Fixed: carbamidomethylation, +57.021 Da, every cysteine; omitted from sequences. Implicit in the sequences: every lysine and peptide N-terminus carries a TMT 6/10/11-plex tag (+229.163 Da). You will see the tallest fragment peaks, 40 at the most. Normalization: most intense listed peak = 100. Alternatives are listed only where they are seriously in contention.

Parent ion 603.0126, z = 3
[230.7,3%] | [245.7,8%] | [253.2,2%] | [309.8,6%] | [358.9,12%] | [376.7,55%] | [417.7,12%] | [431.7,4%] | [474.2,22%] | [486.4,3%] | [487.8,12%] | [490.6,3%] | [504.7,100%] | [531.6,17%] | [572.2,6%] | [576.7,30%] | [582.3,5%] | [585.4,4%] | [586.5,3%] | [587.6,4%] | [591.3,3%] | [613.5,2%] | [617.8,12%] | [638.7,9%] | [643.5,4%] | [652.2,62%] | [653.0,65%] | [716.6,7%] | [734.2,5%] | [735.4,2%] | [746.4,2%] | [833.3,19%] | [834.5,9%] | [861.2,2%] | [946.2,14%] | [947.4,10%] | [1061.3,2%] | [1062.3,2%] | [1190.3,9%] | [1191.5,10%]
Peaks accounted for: 746.4 = y4; 861.2 = y5; 487.8 = y6++; 358.9 = b1; 734.2 = b4; 833.3 = b5; 417.7 = b5++; 946.2 = b6; 474.2 = b6++; 1061.3 = b7; 531.6 = b7++; 1190.3 = b8; 652.2 = b9++; 735.4 = b4 M+1; 947.4 = b6 M+1
ID: EVEFVLDEIQK
Confidence in the match: secure
Competing matches: none found
Modified residues: only the fixed ones
Theoretical neutral mass: 1806.0181 Da
Backbone bonds with an ion: 7 of 10
Organism: Mus musculus
Residues whose order the peaks leave open: V2-F4, Q10-K11

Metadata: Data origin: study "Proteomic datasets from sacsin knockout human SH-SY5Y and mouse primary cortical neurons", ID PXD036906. Sample from Mus musculus. enzyme=trypsin. Fragmentation by CID. Low-resolution MS/MS; allow 0.5 m/z on fragment masses.